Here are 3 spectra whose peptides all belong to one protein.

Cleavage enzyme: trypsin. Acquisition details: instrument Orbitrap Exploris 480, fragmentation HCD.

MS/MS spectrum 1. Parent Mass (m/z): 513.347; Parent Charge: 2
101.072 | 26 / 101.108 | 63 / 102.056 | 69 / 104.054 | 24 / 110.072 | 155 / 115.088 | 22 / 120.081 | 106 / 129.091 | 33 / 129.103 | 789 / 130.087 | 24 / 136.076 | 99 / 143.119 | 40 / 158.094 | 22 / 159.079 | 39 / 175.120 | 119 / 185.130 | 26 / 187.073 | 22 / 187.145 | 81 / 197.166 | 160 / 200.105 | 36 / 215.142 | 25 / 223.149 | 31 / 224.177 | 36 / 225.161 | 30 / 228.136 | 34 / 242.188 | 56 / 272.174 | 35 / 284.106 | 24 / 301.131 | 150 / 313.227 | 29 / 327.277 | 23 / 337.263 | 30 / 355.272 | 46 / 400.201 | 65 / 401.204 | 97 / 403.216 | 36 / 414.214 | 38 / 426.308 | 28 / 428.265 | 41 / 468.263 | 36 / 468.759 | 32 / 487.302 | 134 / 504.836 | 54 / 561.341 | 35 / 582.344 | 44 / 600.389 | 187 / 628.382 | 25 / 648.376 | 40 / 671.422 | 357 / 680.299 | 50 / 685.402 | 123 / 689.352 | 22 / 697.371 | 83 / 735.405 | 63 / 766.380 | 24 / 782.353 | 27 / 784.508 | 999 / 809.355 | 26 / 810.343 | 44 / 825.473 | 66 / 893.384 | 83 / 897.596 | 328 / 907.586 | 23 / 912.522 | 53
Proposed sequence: KILALAIQR
Match probability: 0.99
Could also be: none close
Peak annotations: imm Q 101.07, a1 101.11, y1-NH3 158.09, y1 175.12, internal LA 185.13, b2-H2O 224.18, b2-NH3 225.16, b2 242.19, a3 327.28, b3-H2O 337.26, b3 355.27, b4 426.31, y4 487.30, prec-NH3^2 504.84, y5 600.39, y6 671.42, y7 784.51, y8 897.60

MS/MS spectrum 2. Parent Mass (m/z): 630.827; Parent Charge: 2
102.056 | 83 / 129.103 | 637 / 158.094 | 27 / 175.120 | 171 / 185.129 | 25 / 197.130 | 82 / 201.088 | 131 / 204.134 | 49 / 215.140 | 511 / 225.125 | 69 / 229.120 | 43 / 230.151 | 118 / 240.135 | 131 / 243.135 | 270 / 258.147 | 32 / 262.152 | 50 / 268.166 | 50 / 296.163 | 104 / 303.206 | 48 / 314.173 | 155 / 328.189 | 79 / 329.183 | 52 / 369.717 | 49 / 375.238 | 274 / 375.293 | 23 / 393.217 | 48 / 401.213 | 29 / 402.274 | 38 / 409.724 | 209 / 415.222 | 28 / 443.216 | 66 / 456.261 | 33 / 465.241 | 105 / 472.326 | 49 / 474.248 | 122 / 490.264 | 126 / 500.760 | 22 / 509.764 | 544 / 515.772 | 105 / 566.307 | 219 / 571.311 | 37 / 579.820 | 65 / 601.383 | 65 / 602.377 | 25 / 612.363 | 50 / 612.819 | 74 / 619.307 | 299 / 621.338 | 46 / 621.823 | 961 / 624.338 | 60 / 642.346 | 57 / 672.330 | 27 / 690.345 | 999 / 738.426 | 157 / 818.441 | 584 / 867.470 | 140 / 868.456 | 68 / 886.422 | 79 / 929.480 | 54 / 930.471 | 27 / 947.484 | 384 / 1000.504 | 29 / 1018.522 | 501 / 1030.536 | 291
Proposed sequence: ELAEKAEDLSR
Match probability: 0.99
Could also be: none close
Peak annotations: a1 102.06, y1-NH3 158.09, y1 175.12, internal LA 185.13, internal AE 201.09, a2 215.14, b2-H2O 225.13, internal DL 229.12, internal EK-CO 230.15, internal EK-H2O 240.14, b2 243.14, internal EK 258.15, y2 262.15, b3-H2O 296.16, b3 314.17, internal AEK 329.18, y3 375.24, y7-NH3^2 401.21, y7^2 409.72, a4 415.22, b4 443.22, y8-H2O^2 465.24, y8^2 474.25, y4 490.26, y9-H2O^2 500.76, y9^2 509.76, y10^2 566.31, b5 571.31, y5 619.31, prec-H2O^2 621.82, b6-H2O 624.34, b6 642.35, y6-H2O 672.33, y6 690.35, y7 818.44, b8 886.42, y8-H2O 929.48, y8 947.48, y9-H2O 1000.50, y9 1018.52

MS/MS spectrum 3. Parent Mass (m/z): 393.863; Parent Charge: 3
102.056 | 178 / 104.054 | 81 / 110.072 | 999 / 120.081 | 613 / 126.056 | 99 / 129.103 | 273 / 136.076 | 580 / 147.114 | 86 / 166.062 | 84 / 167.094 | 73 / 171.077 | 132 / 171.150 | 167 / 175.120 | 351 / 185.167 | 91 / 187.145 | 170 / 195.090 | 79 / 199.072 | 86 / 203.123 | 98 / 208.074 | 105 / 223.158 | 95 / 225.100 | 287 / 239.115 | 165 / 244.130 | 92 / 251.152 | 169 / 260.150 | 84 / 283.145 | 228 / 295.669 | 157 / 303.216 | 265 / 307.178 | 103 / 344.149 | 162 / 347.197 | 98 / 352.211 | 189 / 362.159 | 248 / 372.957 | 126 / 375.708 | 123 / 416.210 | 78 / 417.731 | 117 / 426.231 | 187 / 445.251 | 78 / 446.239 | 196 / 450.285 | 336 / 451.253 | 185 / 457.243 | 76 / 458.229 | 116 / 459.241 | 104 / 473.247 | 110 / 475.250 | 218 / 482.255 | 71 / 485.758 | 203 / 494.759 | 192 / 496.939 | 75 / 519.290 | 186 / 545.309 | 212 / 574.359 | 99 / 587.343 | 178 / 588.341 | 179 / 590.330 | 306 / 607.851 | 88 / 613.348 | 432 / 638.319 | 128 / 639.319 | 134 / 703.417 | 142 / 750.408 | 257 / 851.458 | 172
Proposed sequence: ESEMLASEKR
Match probability: 0.99
Could also be: none close
Peak annotations: a1 102.06, imm M 104.05, y1 175.12, b2-H2O 199.07, y4^2 260.15, y5^2 295.67, y2 303.22, y6^2 352.21, y7^2 417.73, y8-H2O^2 473.25, y8^2 482.26, y4 519.29, y5 590.33, y6 703.42
Probably co-isolated: SHHLLHTHYFKR, charge 4, m/z 394.71; its peaks: b2 225.10, b3 362.16, y3 450.29, y4 613.35, y5 750.41, y6 851.46

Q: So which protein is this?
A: Ribonuclease Y (rny, A0A4P6HP30, Solidesulfovibrio carbinolicus).

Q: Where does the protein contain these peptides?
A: ESEMLASEKR (108-117), ELAEKAEDLSR (124-134), KILALAIQR (191-199).

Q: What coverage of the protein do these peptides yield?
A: They account for 30 of the protein's 519 residues (6%).